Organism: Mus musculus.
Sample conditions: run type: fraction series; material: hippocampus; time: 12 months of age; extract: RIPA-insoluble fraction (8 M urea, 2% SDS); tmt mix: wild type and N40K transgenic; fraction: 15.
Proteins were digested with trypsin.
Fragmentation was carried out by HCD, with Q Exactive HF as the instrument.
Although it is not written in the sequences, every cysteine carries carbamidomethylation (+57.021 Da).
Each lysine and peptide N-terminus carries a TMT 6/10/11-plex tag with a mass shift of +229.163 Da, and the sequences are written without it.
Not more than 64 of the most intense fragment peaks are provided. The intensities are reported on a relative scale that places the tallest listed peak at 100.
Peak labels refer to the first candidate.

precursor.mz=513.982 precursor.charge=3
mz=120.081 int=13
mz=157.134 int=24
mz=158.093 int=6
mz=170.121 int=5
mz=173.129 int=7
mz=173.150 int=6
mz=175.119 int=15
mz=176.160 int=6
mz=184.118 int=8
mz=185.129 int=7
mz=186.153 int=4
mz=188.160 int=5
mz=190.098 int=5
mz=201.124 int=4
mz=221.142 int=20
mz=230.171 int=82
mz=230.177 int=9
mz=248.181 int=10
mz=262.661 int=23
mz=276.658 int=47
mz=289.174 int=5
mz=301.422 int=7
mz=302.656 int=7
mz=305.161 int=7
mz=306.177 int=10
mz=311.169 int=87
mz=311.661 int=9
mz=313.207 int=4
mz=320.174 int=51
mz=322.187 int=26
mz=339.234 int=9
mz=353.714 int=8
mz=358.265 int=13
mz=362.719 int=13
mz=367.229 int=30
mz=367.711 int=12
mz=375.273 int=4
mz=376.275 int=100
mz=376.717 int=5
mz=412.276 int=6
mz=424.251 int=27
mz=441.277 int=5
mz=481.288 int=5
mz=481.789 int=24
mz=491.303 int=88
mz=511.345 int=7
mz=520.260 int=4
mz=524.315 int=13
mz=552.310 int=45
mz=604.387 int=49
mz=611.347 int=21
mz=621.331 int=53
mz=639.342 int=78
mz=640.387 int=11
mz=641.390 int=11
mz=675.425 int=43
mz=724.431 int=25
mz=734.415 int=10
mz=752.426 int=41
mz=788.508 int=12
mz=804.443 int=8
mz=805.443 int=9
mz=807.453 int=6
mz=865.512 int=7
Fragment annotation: 376.28 y1; 491.30 y2; 311.17 b4-H2O++; 230.17 cleaved tag; 639.34 b4; 621.33 b4-H2O; 320.17 b4++; 604.39 y3; 276.66 b3++; 552.31 b3; 675.43 y4; 752.43 b5; 367.23 b1; 424.25 b2; 724.43 a5; 157.13 internal LA-CO; 611.35 a4; 358.27 y1-H2O; 524.32 a3; 788.51 y5; 367.71 b5-H2O++; 734.42 b5-H2O; 339.23 a1; 311.66 b4-NH3++; 184.12 b1++; 185.13 internal LA; 173.13 internal SL-CO; 865.51 b6; 376.72 b5++; 201.12 internal SL
Candidate: HGQSLLALDK
Conf.: 99%
Modified residues: only the fixed ones | Molecular formula: C63[13C]8H120N16[15N]2O19 | Bond coverage: 9 of 9 | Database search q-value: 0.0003